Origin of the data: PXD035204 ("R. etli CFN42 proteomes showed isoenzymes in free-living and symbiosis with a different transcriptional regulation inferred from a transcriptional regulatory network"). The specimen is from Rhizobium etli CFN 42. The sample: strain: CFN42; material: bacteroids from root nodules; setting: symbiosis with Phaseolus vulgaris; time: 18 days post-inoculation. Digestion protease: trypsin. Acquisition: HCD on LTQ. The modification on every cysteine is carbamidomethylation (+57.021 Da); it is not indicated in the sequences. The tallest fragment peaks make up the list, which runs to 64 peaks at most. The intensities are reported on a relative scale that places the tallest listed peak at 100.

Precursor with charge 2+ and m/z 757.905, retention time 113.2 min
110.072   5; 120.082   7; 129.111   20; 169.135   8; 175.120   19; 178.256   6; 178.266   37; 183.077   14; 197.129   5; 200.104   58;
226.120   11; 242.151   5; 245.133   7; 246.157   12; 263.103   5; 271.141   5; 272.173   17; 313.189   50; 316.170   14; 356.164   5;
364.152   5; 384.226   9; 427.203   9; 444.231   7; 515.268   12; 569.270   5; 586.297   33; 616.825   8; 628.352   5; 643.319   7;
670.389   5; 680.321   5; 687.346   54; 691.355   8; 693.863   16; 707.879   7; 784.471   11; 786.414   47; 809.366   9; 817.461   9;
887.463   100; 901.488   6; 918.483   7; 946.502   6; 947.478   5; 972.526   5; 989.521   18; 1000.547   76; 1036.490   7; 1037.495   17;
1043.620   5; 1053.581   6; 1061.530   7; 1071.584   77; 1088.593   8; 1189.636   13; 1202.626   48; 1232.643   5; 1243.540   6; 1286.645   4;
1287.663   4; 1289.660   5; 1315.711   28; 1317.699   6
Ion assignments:
175.120 → y1
246.157 → y2
586.297 → y5
687.346 → y6
786.414 → y7
887.463 → y8
1000.547 → y9
1071.584 → y10
1202.626 → y11
1315.711 → y12
200.104 → b2
313.189 → b3
444.231 → b4
515.268 → b5
628.352 → b6
569.270 → y5-NH3
1053.581 → y10-H2O
183.077 → b2-NH3
427.203 → b4-NH3
242.151 → int. QL
245.133 → int. LM
316.170 → int. LMA
Candidate: AQLMALTVTPNEAR, 0.99
Matched intensity: 65% | Backbone bonds with an ion: 10 of 13 | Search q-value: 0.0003 | Protein's organism: Rhizobium etli | Precursor neutral mass: 1513.795 Da | Order not fixed by the main ion series: A1-Q2, P10-E12
Probable co-eluting peptide: VPQTVANLTFGGPGR (2+, m/z 757.41): b2 197.129, y7 691.355, y9 918.483, y10 989.521, y11 1088.593, y12 1189.636, y13 1317.699